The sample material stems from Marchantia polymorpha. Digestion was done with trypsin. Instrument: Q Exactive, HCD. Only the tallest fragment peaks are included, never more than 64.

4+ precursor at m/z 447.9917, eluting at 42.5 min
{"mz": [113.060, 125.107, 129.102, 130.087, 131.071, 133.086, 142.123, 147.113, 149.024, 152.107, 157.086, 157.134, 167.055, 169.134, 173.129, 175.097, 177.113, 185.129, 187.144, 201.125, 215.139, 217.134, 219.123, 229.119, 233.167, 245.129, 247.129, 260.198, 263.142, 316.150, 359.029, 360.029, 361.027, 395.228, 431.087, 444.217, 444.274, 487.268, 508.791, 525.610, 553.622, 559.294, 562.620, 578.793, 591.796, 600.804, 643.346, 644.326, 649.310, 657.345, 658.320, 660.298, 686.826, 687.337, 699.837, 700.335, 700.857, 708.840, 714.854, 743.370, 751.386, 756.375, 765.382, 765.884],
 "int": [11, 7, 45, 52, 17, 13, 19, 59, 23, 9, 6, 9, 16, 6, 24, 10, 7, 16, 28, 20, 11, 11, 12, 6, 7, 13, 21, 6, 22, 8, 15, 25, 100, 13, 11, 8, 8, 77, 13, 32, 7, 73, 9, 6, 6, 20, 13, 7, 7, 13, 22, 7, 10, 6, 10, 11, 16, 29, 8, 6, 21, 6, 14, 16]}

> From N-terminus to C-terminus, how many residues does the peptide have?
Its length is 16 residues.

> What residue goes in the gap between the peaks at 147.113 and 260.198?
The gap amounts to 113.085; the matching residue is leucine or isoleucine (L/I) at residue mass 113.084.

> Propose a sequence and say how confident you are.
* LTDTRADEAERGITIK (99%)

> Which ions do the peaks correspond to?
mz,ion
129.102,y1-H2O
130.087,y1-NH3
147.113,y1
187.144,a2
215.139,b2
260.198,y2
444.274,y8++
487.268,y13+++
508.791,y9++
525.610,y14+++
559.294,y15+++
649.310,b12-H2O++
658.320,b12++
714.854,b13++
756.375,b14-H2O++
765.382,b14++
765.884,b14++ isotope

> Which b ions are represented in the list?
b2, b12, b13 and b14.

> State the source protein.
Tr-type G domain-containing protein (AXG93_1040s1360, A0A176VGF7), residues 56 to 71.

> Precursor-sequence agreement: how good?
The mass error is 0.0 ppm, as the calculated m/z is 447.9917.